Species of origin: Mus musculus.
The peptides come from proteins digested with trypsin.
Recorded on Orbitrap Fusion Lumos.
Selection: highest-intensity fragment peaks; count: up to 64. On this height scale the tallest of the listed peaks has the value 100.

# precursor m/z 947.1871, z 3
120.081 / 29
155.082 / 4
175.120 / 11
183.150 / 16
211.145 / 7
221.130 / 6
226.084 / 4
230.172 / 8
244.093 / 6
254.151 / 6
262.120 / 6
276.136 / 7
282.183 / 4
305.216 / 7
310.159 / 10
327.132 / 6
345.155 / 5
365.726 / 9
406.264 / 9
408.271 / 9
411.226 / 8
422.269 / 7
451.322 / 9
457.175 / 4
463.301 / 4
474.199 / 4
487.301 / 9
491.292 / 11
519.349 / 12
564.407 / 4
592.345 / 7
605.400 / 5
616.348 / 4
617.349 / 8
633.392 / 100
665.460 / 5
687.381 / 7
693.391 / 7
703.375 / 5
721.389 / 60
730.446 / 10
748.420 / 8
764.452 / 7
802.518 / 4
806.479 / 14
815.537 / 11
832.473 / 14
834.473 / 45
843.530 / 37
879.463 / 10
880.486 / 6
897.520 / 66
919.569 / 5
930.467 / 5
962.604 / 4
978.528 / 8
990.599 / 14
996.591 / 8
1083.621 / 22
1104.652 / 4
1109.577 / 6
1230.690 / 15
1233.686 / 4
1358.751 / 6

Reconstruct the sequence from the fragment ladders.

Precursor (3+) at m/z 947.1871: neutral mass 2838.539 Da.

y ladder, starting at 19.018 for water plus a proton, read from the C-terminus:
y1 175.120: +156.102 = R
y(n) 487.301: +312.181 = residues left unassigned
y(n) 616.348: +129.047 = E
y(n) 687.381: +71.033 = A
y(n) 897.520: +210.139 = tentatively L/I + P, order unknown
y(n) 996.591: +99.071 = V
y(n) 1083.621: +87.030 = S
y(n) 1230.690: +147.069 = F
y(n) 1358.751: +128.061 = Q
The last y ion falls 1480.80 short of MH+, which corresponds to residues left unassigned

b-ion ladder, read starting at the N-terminus, from a single proton (1.007):
b1 406.264: +405.257 = T with the terminal +304.21
b2 519.349: +113.085 = L/I
b3 633.392: +114.043 = N
b4 730.446: +97.054 = P
b5 843.530: +113.084 = L/I
b6 990.599: +147.069 = F
b7 1104.652: +114.053 = N
b8 1233.686: +129.034 = E

The complement of y 1358.751 lies 248.12 from b 1233.686: tentatively F + T, order unknown

Sequence with mass gaps: [+304.2071]-TLNPLFNE{248.12}QFSV{210.139}AE{312.181}R. Leu and Ile weigh the same, so both are written L.

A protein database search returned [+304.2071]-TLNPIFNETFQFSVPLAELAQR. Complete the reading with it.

Gap 248.12 -> TF (248.116)
Gap 210.139 -> PL (210.137)
Gap 312.181 -> LAQ (312.180)
Calculated mass 2838.524 Da; observed 2838.539 Da.

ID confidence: 0.99
Matched peaks: 175.120 (y1), 487.301 (y4), 616.348 (y5), 687.381 (y6), 897.520 (y8), 996.591 (y9), 1083.621 (y10), 1230.690 (y11), 1358.751 (y12), 406.264 (b1), 519.349 (b2), 633.392 (b3), 730.446 (b4), 843.530 (b5), 990.599 (b6), 1104.652 (b7), 1233.686 (b8), 880.486 (y8-NH3), 605.400 (a3), 815.537 (a5), 962.604 (a6), 183.150 (internal PI-CO), 211.145 (internal PI), 226.084 (internal NE-H2O), 244.093 (internal NE), 262.120 (internal FN), 276.136 (internal FQ), 282.183 (internal PLA), 411.226 (internal PLAE), 120.081 (imm F), 305.216 (intact tag)